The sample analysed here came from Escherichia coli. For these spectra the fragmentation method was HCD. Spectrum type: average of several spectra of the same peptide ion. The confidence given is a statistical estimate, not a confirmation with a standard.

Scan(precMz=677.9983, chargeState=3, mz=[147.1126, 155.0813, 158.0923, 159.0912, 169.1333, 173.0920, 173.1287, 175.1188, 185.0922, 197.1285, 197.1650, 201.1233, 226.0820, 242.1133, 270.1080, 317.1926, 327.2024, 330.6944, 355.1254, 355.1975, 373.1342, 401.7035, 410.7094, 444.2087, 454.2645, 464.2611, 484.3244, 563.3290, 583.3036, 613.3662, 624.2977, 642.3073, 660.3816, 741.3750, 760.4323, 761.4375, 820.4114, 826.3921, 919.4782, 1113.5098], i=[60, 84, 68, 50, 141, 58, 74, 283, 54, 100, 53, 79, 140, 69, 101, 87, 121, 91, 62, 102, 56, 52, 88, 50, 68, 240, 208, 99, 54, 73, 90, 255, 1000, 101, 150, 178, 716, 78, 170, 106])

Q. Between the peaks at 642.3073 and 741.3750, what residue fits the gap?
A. The residue matching the gap of 99.0677 is valine (V), residue mass 99.0684.

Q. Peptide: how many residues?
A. The peptide is 19 residues long.

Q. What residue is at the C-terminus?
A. Arginine, R.

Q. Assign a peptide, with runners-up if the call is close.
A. ATDPSGIVENEVC(cam)PVFAAR
P(correct): 0.99

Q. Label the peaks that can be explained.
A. 155.0813 is b2-H2O; 158.0923 is y1-NH3; 169.1333 is int(PV-CO); 173.0920 is b2; 175.1188 is y1; 185.0922 is int(PS); 197.1285 is int(PV); 242.1133 is int(PSG); 270.1080 is b3-H2O; 317.1926 is y3; 330.6944 is y6^2+; 355.1254 is int(ENE-H2O); 355.1975 is int(PSGI); 373.1342 is int(ENE); 410.7094 is y7^2+; 454.2645 is int(PSGIV); 464.2611 is y4; 563.3290 is y5; 583.3036 is int(PSGIVE); 624.2977 is b7-H2O; 642.3073 is b7; 660.3816 is y6; 741.3750 is b8; 820.4114 is y7; 919.4782 is y8; 1113.5098 is b11